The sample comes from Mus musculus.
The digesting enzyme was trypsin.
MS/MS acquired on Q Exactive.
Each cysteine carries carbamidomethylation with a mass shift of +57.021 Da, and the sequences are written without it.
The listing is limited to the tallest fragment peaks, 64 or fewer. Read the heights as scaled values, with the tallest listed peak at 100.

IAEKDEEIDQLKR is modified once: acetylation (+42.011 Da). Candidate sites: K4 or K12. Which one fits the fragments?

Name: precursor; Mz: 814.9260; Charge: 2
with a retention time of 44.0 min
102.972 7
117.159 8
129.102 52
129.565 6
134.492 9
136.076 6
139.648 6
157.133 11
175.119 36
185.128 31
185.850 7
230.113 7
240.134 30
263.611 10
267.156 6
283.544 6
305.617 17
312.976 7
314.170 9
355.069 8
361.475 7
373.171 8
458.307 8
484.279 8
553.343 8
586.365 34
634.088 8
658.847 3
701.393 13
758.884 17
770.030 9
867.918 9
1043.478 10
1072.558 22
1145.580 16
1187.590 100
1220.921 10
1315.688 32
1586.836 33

Take y4 at 586.365, y8 at 1072.558 and y9 at 1187.590: this evidence fits K12 and not K4. Answer: K12 (IAEKDEEIDQLK[+42.0106]R).

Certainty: confident
Labelled peaks: 157.133 is a2; 175.119 is y1; 185.128 is b2; 314.170 is b3; 373.171 is internal EKD; 458.307 is y3; 586.365 is y4; 701.393 is y5; 1043.478 is b9; 1072.558 is y8; 1187.590 is y9; 1315.688 is y10